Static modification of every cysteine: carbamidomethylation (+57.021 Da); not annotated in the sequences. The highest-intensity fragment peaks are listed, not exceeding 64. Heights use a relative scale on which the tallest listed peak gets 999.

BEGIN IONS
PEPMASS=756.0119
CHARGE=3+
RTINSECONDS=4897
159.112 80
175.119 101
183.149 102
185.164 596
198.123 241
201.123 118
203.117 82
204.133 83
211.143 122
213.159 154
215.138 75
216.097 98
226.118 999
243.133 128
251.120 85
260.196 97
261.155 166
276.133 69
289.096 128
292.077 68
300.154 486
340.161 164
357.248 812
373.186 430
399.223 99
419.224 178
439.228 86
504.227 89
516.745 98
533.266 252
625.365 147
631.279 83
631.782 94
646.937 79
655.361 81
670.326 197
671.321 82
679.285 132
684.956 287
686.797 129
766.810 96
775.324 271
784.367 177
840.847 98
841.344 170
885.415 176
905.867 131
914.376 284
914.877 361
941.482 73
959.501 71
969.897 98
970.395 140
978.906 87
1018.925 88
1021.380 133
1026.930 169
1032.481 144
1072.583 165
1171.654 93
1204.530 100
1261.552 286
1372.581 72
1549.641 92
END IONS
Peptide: VIPQFMCQGGDFTNHNGTGGK with an M+1 precursor
Estimated confidence: good
Other contenders: none
Monoisotopic mass: 2264.0103 Da | Bond coverage: 14 of 20 | Residues the ladder does not order: V1-I2, P3-Q4, C7-Q8, G10-D11, G17-T18, G20-K21
Interpreted peaks:
- 185.164: a2
- 204.133: y2
- 213.159: b2
- 216.097: GTG internal
- 261.155: y3
- 373.186: PQF internal
- 419.224: y5
- 504.227: PQFM internal
- 516.745: y10^2+
- 533.266: y6
- 631.279: y13^2+
- 631.782: y13^2+ 13C
- 670.326: y7
- 684.956: y19^3+
- 686.797: y14-NH3^2+
- 766.810: y15-NH3^2+
- 775.324: y15^2+
- 784.367: y8
- 840.847: y16^2+
- 841.344: y16^2+ 13C
- 885.415: y9
- 905.867: y17-NH3^2+
- 914.376: y17^2+
- 914.877: y17^2+ 13C
- 969.897: y18-NH3^2+
- 970.395: y18-NH3^2+ 13C
- 1026.930: y19^2+
- 1032.481: y10
- 1204.530: y12
- 1261.552: y13
- 1372.581: y14-NH3
- 1549.641: y15

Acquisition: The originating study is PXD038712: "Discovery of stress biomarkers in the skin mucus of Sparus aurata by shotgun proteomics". The sample was obtained from Sparus aurata. Digestion enzyme: trypsin. Instrument of acquisition: Q Exactive.